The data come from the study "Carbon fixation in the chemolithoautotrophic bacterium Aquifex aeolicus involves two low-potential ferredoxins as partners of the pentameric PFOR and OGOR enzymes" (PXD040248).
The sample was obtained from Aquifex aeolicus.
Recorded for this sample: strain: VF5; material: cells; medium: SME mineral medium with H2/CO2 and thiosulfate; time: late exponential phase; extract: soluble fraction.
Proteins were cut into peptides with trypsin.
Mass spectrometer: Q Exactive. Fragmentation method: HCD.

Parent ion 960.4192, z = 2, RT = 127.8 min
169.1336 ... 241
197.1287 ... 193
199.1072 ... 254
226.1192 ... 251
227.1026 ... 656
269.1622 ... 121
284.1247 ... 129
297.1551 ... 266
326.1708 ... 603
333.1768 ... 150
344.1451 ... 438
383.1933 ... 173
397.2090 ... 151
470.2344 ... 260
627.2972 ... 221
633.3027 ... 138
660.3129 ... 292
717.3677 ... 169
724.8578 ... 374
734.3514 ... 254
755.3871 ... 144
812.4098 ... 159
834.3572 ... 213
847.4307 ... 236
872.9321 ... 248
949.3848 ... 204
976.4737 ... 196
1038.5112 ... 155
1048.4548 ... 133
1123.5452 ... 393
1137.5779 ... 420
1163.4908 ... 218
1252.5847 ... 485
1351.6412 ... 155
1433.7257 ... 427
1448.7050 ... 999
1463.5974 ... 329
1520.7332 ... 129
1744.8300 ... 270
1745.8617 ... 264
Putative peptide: DDLLGGWDVDC[+71.0371]PQC[+57.0215]GAK
Certainty: 40%
Also possible: something unlisted - 60%
Neutral mass: 1918.824 Da
Assigned peaks:
- b3, 344.1451
- y6, 660.3129
- y7, 834.3572
- y8, 949.3848
- y9, 1048.4548
- y10, 1163.4908
- y13, 1463.5974